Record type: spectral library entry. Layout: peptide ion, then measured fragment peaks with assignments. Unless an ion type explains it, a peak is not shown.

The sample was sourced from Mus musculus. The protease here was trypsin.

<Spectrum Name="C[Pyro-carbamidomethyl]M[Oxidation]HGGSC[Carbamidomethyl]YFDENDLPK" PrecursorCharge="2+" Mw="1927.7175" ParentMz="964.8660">
<peak_mz>244.165 933.365 110.072 226.155 129.102 147.113 932.869 357.249 1509.479 1508.481 428.105 364.107 1573.484 485.126 1502.622 1501.622 1622.574 400.111 1572.478 952.266 1150.364 715.357 820.341 977.456 542.147 421.127 1214.362 1099.346 1621.557 586.316 888.278 120.081 789.206 474.145 830.387 130.086 478.148 725.209 1300.560 819.842 1035.337 629.181 565.184 1444.610 1685.572 1140.525 956.359 771.200 472.275 611.171 359.120 1279.419 1344.403 136.076 1343.401 230.077 787.254 245.076 1071.349 101.108 786.745 211.145 1387.570 457.130 263.102 291.047 341.107 601.189</peak_mz>
<height>100 31 23 21 19 17 16 15 14 13 13 12 12 10 10 9 9 8 8 8 8 8 8 7 6 6 6 6 6 5 5 5 5 5 5 5 5 5 5 5 5 4 4 4 4 4 4 4 4 4 4 3 3 3 3 3 3 3 3 2 2 2 2 2 2 2 2 2</height>
<ion>"y2" "p-CH4SO 2+ M+1" "immonium H" "y2-H2O" "y1-H2O" "y1" "p-CH4SO 2+" "y3" "b13-CH4SO M+1" "b13-CH4SO" "b3" "b3-CH4SO" "b13 M+1" "b4" "y13 M+1" "y13" "b14-CH4SO M+1" "a3" "b13" "b8" "b10-CH4SO" "y6" "y14 2+ M+1" "y8" "b5" "b4-CH4SO" "b10" "b9" "b14-CH4SO" "y5" "b8-CH4SO" "immonium F" "b7" "DEND internal" "y7" "y1-NH3" "b5-CH4SO" "b7-CH4SO" "y10" "y14 2+" "b9-CH4SO" "b6" "b6-CH4SO" "y12" "b14" "y9" "p-NH3 2+" "b7-H2O" "y4" "b6-H2O" "DEN internal" "b11-CH4SO" "b11 M+1" "immonium Y" "b11" "ND internal" "b13 2+ M+1" "DE internal" "a9" "immonium K" "b13 2+" "LP internal" "y11" "a4" "FD internal" "b2" "DEN-H2O internal" "a6"</ion>
</Spectrum>
Certainty: very likely, 90%

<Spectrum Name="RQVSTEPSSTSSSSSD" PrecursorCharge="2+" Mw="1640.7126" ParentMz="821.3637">
<peak_mz>701.357 221.077 175.071 941.369 885.442 673.365 528.260 1073.528 972.476 1160.549 572.305 1247.580 384.235 571.775 308.107 203.065 157.060 1334.605 290.097 1055.519 147.076 477.735 1306.627 471.267 1045.531 1219.588 684.328 923.356 944.479 185.092 1229.582 356.239 868.421 134.045 1142.544 1316.620 867.430 954.472 395.139</peak_mz>
<height>100 27 20 19 17 15 15 13 12 11 10 10 10 10 9 9 8 7 7 6 6 6 6 6 5 5 5 5 4 4 4 4 4 4 3 3 3 3 3</height>
<ion>"b6" "y2" "SS internal" "y10" "b8" "a6" "b10-H2O 2+" "b10" "b9" "b11" "b5" "b12" "b3" "b11-H2O 2+" "y3" "y2-H2O" "SS-H2O internal" "b13" "y3-H2O" "b10-H2O" "SS-CO internal" "b9-H2O 2+" "a13" "b4" "a10" "a12" "b6-NH3" "y10-H2O" "a9" "PS internal" "b12-H2O" "a3" "b8-NH3" "y1" "b11-H2O" "b13-H2O" "b8-H2O" "b9-H2O" "y4"</ion>
</Spectrum>
Certainty: near certain, 99%

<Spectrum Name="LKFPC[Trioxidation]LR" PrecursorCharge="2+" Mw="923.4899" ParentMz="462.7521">
<peak_mz>175.119 288.203 120.081 536.248 242.186 389.255 439.196 683.315 371.246 158.092 225.160 112.087 342.158 271.177 373.225 235.145</peak_mz>
<height>100 51 34 19 17 16 11 10 5 2 2 2 2 2 2 2</height>
<ion>"y1" "y2" "immonium F" "y4" "b2" "b3" "y3" "y5" "b3-H2O" "y1-NH3" "b2-NH3" "immonium R-NH3" "y5 2+" "y2-NH3" "KFP internal" "b4-NH3 2+"</ion>
</Spectrum>
Certainty: very likely, 90%